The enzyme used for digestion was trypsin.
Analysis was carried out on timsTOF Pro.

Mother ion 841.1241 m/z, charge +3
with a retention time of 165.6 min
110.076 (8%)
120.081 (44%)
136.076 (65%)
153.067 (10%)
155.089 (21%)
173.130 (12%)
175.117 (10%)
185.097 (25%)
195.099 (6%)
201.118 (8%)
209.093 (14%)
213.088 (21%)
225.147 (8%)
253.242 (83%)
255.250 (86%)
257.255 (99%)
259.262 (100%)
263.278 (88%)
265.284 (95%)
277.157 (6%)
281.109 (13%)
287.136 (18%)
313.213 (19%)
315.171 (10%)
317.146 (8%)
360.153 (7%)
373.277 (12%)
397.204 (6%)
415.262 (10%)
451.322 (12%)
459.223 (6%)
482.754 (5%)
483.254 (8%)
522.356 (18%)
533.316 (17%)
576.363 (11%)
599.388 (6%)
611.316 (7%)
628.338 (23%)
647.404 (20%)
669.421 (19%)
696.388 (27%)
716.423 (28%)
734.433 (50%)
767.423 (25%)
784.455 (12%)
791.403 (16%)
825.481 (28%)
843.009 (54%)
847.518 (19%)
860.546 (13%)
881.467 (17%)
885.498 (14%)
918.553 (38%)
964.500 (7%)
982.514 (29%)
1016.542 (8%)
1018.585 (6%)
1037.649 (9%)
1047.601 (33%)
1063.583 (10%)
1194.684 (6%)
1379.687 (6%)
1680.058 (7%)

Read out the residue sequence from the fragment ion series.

The precursor at m/z 841.1241, charge 3+, has a neutral mass of 2520.350 Da.

y series, C-terminal end first, starting from the mass of water plus a proton (19.018):
y1 451.322: +432.304 = K(+304.21)
y2 522.356: +71.034 = A
y3 669.421: +147.065 = F
y4 784.455: +115.034 = D
y5 885.498: +101.043 = T
y6 1016.542: +131.044 = M
MH+ exceeds the last y ion by 1504.82, corresponding to an unresolved gap

b series, read from the N-terminus, beginning at a proton (1.007):
b ion 576.363: +575.356 = an unresolved gap
b ion 647.404: +71.041 = A
b ion 734.433: +87.029 = S
b ion 847.518: +113.085 = L/I
b ion 918.553: +71.035 = A
b ion 1047.601: +129.048 = E

b 1047.601 plus y 1016.542 differs from the neutral mass plus two protons by 458.22 = an unresolved gap

These singly charged ions give only part of the sequence: (575.356 Da)ASLAE(458.22 Da)MTDFAK[TMTpro]. Each L may be isoleucine.

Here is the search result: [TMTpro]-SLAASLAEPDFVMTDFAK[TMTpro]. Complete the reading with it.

The gap of 575.356 is [TMTpro]-SLA, calculated 575.360.
The gap of 458.22 is PDFV, calculated 458.217.
Whole peptide: calculated 2520.343 Da, measured 2520.350.

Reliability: 99%
Identified fragments: 120.081 imm(F); 360.153 internal PDF; 451.322 y1; 459.223 internal PDFV; 522.356 y2; 576.363 b3; 647.404 b4; 669.421 y3; 716.423 b5-H2O; 734.433 b5; 767.423 y4-NH3; 784.455 y4; 847.518 b6; 885.498 y5; 918.553 b7; 964.500 y15-H2O++; 1016.542 y6; 1047.601 b8